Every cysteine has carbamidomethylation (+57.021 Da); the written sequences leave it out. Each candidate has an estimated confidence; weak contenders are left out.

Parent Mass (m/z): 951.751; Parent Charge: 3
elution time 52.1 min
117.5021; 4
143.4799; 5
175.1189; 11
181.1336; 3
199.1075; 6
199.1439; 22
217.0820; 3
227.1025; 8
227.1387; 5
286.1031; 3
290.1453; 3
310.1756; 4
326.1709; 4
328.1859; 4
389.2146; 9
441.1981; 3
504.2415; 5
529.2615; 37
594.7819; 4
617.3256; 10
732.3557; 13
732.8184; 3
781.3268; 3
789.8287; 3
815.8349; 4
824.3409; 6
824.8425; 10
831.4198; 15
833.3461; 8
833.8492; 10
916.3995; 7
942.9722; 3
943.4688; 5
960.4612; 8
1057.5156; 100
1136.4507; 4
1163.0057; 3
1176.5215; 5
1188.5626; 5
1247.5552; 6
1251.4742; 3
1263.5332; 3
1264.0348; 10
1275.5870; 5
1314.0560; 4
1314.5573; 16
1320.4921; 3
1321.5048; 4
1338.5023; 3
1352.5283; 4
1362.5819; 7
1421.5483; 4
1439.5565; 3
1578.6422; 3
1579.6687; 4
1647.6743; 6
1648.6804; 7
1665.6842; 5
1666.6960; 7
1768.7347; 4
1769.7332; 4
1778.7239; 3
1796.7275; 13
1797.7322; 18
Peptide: (ac)-ALTSDDDRPYADTDSMPEVDLDVDR 70%
Observed mass: 2852.231 Da
Ion assignments: 1057.5156 is y9; 529.2615 is y9^2; 199.1439 is a2; 1797.7322 is b16 iso1; 831.4198 is y7; 1796.7275 is b16; 732.3557 is y6; 175.1189 is y1; 617.3256 is y5; 833.8492 is b15^2 iso1; 824.8425 is b15-H2O^2 iso1; 389.2146 is y3; 833.3461 is b15^2; 227.1025 is int. PE; 960.4612 is y8; 1648.6804 is b15-H2O iso1; 1666.6960 is b15 iso1; 916.3995 is b8; 1362.5819 is b12; 824.3409 is b15-H2O^2; 1647.6743 is b15-H2O; 199.1075 is int. PE-CO; 1247.5552 is b11; 1275.5870 is y11; 1188.5626 is y10; 504.2415 is y4; 1665.6842 is b15; 227.1387 is b2; 1176.5215 is b10; 1314.0560 is y23^2; 1769.7332 is a16 iso1; 594.7819 is y10^2; 328.1859 is b3; 326.1709 is int. PEV; 310.1756 is b3-H2O; 1768.7347 is a16; 1578.6422 is b14; 441.1981 is int. PEVD; 789.8287 is b14^2; 290.1453 is y2; 1778.7239 is b16-H2O; 217.0820 is int. DT; 1263.5332 is y22^2

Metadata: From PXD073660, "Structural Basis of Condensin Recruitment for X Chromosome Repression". The biological source of the sample is Caenorhabditis elegans. Conditions of this sample: treatment: BS3 cross-linking; dose: 0.5 mM BS3; extract: in-gel trypsin digest of cross-linked bands. Digestion protease: trypsin. Spectrometer: Orbitrap Ascend.